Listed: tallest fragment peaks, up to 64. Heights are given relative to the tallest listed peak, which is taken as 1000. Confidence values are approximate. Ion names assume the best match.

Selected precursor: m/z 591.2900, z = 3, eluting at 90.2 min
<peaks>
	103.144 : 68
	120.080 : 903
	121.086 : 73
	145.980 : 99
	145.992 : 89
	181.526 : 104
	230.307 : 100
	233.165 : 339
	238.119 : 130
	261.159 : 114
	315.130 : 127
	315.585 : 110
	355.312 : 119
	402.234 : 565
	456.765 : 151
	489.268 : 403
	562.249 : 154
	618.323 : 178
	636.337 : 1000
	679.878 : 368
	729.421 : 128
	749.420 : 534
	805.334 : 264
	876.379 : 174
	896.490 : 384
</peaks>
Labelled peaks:
imm. F 120.080
a2 233.165
b2 261.159
internal DAQ 315.130
y4 402.234
y5 489.268
b5 562.249
y6-H2O 618.323
y6 636.337
y7 749.420
b7 805.334
b8 876.379
y8 896.490
Suggested sequence: IFDDAQDAFIFSPSAK
Est. probability: 99%
Mods: none
Chemical formula: C82H118N18O26
Calculated mass: 1770.8465 Da
Explained intensity: 77%
Backbone bonds with an ion: 8 of 15
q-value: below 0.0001
From protein: Myb family DNA-binding domain-containing protein (TGME49_275480, S8GDA5)

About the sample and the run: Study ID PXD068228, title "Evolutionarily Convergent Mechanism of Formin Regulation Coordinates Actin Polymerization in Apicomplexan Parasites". Species of origin: Toxoplasma gondii ME49. Sample details: strain: ME49; extract: in-gel tryptic digest. Proteins were digested with trypsin. The mass spectrometer used for acquisition was Orbitrap Eclipse.